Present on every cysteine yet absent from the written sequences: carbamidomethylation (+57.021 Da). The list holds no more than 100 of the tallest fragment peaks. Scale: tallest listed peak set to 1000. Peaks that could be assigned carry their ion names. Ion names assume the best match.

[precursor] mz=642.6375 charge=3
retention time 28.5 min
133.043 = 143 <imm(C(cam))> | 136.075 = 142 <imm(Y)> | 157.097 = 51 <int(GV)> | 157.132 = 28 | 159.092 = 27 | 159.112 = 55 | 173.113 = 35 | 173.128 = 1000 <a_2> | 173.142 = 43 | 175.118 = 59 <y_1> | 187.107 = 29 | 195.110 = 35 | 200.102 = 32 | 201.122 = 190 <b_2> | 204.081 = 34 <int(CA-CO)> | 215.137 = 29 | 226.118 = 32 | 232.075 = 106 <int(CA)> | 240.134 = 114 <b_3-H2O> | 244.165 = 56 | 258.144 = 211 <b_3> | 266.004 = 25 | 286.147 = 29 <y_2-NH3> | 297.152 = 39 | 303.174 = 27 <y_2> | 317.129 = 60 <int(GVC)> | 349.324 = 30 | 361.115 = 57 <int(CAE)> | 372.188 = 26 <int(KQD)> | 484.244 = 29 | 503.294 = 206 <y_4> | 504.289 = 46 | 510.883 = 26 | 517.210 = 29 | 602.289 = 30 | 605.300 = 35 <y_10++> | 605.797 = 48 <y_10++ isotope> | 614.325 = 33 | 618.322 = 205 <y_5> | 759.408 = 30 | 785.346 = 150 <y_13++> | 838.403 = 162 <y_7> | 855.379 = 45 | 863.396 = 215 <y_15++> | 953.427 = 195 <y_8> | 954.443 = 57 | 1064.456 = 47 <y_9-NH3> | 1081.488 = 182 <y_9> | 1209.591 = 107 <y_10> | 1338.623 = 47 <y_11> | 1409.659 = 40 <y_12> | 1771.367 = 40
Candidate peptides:
* SIGVCAEKQDGYDSLQR (99%)
Calculated mass: 1924.8949 Da; Cleavages seen: 13 of 16; Organism: Homo sapiens; Residues the ladder does not order: S1-I2, G11-Y12, S14-L15

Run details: Sample: Homo sapiens. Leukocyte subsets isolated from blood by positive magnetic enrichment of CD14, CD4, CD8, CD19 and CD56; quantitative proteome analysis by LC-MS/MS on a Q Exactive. Recorded for this sample: clinical group: rheumatoid arthritis; material: CD14+ monocytes; treatment: tocilizumab; time: 4 months; method: LC-MS/MS Q Exactive. Frag. method: HCD.